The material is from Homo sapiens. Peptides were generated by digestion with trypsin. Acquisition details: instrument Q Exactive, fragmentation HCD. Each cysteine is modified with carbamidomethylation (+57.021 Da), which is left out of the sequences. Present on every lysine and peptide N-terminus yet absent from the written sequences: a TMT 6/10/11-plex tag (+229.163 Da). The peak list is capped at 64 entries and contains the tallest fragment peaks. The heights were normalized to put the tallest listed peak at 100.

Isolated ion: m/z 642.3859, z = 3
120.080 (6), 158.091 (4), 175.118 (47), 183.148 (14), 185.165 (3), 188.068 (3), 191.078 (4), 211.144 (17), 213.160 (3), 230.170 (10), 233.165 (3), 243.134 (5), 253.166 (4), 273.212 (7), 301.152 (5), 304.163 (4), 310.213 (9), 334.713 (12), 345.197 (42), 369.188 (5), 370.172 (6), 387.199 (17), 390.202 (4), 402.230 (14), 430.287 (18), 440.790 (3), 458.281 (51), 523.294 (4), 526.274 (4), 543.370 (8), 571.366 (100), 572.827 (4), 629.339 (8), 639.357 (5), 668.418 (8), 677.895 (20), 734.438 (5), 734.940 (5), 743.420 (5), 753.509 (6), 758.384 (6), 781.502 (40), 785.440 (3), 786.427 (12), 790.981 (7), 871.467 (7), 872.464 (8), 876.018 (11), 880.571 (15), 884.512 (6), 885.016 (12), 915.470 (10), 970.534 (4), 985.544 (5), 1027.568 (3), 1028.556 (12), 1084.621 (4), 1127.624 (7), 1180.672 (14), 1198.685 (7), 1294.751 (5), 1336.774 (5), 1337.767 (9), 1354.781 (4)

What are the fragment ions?
| m/z | ion |
|---|---|
| 175.118 | y1 +R |
| 387.199 | y3 +PD |
| 402.230 | y6(2+) +FLR |
| 523.294 | y8(2+) +LE |
| 572.827 | y9(2+) +V |
| 1354.781 | y11 +PL |
| 677.895 | y11(2+) |
| 734.438 | y12(2+) +I |
| 790.981 | y13(2+) +I |
| 345.197 | b1 +D |
| 458.281 | b2 +I |
| 571.366 | b3 +I |
| 668.418 | b4 +P |
| 781.502 | b5 +L |
| 880.571 | b6 +V |
| 876.018 | b13(2+) |
| 158.091 | y1-NH3 |
| 369.188 | y3-H2O |
| 370.172 | y3-NH3 |
| 526.274 | y4-NH3 |
| 639.357 | y5-NH3 |
| 785.440 | y6-H2O |
| 786.427 | y6-NH3 |
| 915.470 | y7-NH3 |
| 1027.568 | y8-H2O |
| 1028.556 | y8-NH3 |
| 1127.624 | y9-NH3 |
| 1336.774 | y11-H2O |
| 1337.767 | y11-NH3 |
| 430.287 | a2 |
| 543.370 | a3 |
| 753.509 | a5 |
| 183.148 | internal-IP-CO |
| 185.165 | internal-LV-CO |
| 211.144 | internal-IP |
| 213.160 | internal-LV |
| 243.134 | internal-LE |
| 310.213 | internal-PLV |
| 390.202 | internal-LEF |
| 120.080 | Imm-F |
| 230.170 | whole tag |
| 734.940 | y12(2+) 13C |

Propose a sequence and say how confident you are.
DIIPLVLEFLRPDR (confidence 0.99)

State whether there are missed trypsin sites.
Count: 0.

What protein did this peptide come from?
Proteasome activator complex subunit 4 (PSME4, Q14997), residues 1003 to 1016.

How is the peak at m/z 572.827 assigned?
Ion: y9(2+). m/z: 572.827. Corresponds to the last 9 residues (VLEFLRPDR), charge 2+.